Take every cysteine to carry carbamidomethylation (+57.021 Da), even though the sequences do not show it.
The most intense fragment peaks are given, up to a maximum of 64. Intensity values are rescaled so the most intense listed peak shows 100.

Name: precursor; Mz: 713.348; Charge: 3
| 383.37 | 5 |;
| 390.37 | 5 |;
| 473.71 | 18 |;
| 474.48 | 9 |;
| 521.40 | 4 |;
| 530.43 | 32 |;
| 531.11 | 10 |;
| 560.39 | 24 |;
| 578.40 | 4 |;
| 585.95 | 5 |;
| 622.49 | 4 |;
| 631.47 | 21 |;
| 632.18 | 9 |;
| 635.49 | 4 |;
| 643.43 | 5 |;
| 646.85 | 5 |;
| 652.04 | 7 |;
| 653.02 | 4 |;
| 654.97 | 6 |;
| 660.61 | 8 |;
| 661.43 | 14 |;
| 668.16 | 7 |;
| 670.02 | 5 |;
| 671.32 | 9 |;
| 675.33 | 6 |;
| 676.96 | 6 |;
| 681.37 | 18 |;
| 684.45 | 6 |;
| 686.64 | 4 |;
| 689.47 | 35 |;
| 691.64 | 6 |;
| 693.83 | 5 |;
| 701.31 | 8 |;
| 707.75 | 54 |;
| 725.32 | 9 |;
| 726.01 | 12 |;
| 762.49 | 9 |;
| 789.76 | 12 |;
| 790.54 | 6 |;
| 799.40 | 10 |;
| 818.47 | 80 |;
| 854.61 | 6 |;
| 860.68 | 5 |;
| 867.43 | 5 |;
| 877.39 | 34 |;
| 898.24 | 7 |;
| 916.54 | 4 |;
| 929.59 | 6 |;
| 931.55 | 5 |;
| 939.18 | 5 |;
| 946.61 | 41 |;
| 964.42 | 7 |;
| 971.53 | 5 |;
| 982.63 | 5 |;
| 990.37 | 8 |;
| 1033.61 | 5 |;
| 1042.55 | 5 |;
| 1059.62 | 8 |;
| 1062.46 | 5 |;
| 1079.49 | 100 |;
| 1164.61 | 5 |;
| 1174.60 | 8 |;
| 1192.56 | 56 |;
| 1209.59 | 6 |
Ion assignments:
1079.49	b_10
818.47	y_7
1192.56	b_11
707.75	precursor-H2O+++
946.61	y_8
689.47	y_6
877.39	b_8
530.43	y_9++
560.39	y_5 or b_5
631.47	y_11++
473.71	b_9-H2O++ or y_8++
661.43	b_6
789.76	b_14++ or y_14++
762.49	b_7
725.32	b_13++
1059.62	y_9
964.42	b_9
929.59	y_8-NH3
390.37	y_3
643.43	b_6-H2O
Suggested sequence: RSQTSTTDSDLKEEGIQSR
How sure: secure, 99%
Formula: C84H144N28O37
Calculated monoisotopic mass: 2137.0247 Da
Bonds covered: 9 of 18
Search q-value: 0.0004
Protein: MAP/microtubule affinity-regulating kinase 3 (MARK3, A0A6J0UV88)
Organism: Pogona vitticeps
Neutral mass: 2137.022 Da

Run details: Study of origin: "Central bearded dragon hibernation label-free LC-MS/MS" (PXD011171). The sample analysed here came from Pogona vitticeps. Digested with trypsin. Spectra were acquired on Orbitrap Fusion Lumos. Fragment m/z values are accurate only to about 0.5.